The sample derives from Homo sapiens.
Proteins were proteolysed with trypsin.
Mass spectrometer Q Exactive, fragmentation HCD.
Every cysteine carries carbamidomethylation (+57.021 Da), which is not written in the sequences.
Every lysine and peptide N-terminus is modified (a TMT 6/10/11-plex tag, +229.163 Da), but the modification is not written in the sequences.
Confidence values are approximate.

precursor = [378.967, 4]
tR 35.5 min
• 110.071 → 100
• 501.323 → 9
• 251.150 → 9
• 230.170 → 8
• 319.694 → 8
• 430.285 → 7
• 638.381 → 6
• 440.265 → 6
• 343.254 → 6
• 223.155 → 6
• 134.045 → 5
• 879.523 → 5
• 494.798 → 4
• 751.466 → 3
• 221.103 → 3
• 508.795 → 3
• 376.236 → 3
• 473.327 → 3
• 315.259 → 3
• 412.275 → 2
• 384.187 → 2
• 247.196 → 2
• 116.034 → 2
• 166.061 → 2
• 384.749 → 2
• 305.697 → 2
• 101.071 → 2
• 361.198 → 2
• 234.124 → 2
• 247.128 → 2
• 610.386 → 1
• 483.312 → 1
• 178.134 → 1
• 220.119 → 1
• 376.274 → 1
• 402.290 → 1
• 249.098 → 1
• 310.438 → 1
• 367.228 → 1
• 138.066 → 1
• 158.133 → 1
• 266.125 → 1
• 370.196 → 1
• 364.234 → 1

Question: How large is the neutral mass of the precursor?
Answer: 1511.839 Da, found by subtracting 1.00728 from the m/z and multiplying the difference by 4.

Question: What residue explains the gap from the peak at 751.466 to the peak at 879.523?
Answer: The interval measures 128.057 and matches glutamine (Q), residue mass 128.059.

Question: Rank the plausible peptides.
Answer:
  ISAHLQHLHLD | confident

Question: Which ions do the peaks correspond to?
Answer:
101.071,immonium Q
110.071,immonium H
116.034,y1-18
134.045,y1
223.155,int(HL-28)
230.170,intact tag
247.128,y2
251.150,int(HL)
266.125,int(QH)
315.259,a1
319.694,b4(2+)
343.254,b1
364.234,int(LHL)
367.228,b5-18(2+)
376.236,b5(2+)
384.187,y3
402.290,a2
412.275,b2-18
430.285,b2
440.265,b6(2+)
473.327,a3
483.312,b3-18
501.323,b3
508.795,b7(2+)
610.386,a4
638.381,b4
751.466,b5
879.523,b6

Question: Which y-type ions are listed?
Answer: y1, y2 and y3.

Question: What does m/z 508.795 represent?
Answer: The identity of the m/z 508.795 peak is b7(2+): the first 7 residues (ISAHLQH), charge 2+.

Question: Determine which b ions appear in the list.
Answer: b1, b2, b3, b4, b5, b6 and b7.